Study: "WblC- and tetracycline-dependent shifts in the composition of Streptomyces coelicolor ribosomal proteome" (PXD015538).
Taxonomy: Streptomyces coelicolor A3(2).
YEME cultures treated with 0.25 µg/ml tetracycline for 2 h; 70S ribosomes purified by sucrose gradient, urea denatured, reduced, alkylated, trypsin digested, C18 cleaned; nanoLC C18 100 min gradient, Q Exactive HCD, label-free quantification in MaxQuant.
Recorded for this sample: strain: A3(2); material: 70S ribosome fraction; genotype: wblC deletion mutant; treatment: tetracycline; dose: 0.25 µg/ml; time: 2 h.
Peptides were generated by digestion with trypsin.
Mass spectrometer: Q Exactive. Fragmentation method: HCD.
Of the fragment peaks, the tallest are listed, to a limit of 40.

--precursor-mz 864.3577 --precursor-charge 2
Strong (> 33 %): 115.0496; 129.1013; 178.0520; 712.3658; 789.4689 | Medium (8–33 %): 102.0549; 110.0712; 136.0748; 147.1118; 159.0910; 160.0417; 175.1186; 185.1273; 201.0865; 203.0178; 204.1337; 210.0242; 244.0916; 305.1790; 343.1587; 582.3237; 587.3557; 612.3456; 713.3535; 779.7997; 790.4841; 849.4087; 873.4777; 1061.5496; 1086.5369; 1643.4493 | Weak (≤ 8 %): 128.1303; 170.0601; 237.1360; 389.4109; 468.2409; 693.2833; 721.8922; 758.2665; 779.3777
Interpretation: [Carbamyl]-AEVC[Carbamidomethyl]SEC[Carbamidomethyl]HPFYTGK
Probability correct: 85%
Not ruled out: other (confidence 15%)
PTMs: carbamylation on the N-terminus, carbamidomethylation on C4 and carbamidomethylation on C7 | Elemental formula: C73H106N20O25S2 | Calculated mass: 1726.7079 Da | Precursor mass error: -4.1 ppm | Matched intensity: 41% | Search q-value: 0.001 | Taxon: Streptomyces coelicolor | Residues whose order the peaks leave open: C4-C7, P9-F10
Peak identities:
mz,ion
102.0549,imm E
110.0712,imm H
115.0496,b1
129.1013,y1-H2O
136.0748,imm Y
147.1118,y1
204.1337,y2
244.0916,b2
305.1790,y3
343.1587,b3
468.2409,y4
693.2833,y11++
712.3658,y6
849.4087,y7